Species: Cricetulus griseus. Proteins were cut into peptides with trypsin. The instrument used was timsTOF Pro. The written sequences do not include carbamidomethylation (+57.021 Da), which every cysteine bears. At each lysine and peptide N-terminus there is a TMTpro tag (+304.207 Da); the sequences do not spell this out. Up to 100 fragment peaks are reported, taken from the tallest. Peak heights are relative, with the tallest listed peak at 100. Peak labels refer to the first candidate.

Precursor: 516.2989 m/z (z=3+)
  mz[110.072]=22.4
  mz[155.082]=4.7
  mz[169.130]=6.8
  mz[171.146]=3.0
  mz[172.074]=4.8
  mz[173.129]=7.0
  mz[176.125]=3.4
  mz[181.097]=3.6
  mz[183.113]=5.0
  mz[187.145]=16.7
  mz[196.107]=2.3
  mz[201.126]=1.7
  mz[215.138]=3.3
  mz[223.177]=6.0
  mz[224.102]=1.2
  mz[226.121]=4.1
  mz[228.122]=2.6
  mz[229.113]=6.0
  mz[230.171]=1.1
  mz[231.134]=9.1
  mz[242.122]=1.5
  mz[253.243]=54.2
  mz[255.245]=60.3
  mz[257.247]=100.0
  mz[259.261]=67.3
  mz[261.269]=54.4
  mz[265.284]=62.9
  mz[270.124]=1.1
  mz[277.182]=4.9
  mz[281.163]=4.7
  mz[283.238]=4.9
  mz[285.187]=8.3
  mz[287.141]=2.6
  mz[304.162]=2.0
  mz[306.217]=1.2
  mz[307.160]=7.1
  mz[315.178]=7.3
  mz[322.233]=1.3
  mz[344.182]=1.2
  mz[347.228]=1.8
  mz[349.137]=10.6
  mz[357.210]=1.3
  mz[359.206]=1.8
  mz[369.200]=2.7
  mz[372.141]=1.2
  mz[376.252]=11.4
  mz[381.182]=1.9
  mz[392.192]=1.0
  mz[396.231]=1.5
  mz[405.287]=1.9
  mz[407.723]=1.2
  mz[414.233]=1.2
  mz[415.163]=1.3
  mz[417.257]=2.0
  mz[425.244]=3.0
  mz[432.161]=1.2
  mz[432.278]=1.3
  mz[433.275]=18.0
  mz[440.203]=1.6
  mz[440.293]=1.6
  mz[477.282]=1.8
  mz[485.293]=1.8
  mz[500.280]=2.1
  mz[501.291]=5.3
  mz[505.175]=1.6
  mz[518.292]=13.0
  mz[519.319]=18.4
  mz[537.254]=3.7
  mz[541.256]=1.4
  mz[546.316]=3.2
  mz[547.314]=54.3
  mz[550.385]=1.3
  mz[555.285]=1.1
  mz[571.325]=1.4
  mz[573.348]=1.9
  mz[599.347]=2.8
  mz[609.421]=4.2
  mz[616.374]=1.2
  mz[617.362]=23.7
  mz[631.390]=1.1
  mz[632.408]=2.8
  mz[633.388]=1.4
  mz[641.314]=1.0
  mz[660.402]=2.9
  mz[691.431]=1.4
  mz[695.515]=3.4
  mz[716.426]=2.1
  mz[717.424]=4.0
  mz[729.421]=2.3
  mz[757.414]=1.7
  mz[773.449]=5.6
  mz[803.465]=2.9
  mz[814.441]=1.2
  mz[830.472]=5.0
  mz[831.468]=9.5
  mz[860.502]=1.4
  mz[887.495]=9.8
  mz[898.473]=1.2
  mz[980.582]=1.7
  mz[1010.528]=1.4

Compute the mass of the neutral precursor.
It comes to 1545.875 Da, via (m/z − 1.00728) × 3.

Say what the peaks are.
304.162 y2+ +ER | 518.292 y4+ +TI | 617.362 y5+ +V | 716.426 y6+ +V | 773.449 y7+ +G | 830.472 y8+ +G | 887.495 y9+ +G | 376.252 b1+ +A | 433.275 b2+ +G | 547.314 b3+ +N | 660.402 b4+ +L | 717.424 b5+ +G | 831.468 b7+ +GG | 500.280 y4-H2O+ | 599.347 y5-H2O+ | 757.414 b6-NH3+ | 814.441 b7-NH3+ | 519.319 a3+ | 632.408 a4+ | 803.465 a7+ | 344.182 internal TIE

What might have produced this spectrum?
AGNLGGGVVTIER (almost certain)

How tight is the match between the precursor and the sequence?
A theoretical m/z of 516.3006 puts the error at -3.3 ppm.

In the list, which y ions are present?
y2, y4, y5, y6, y7, y8 and y9.

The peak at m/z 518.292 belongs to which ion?
m/z 518.292 is identified as y4+, representing the last 4 residues (TIER), charge 1+.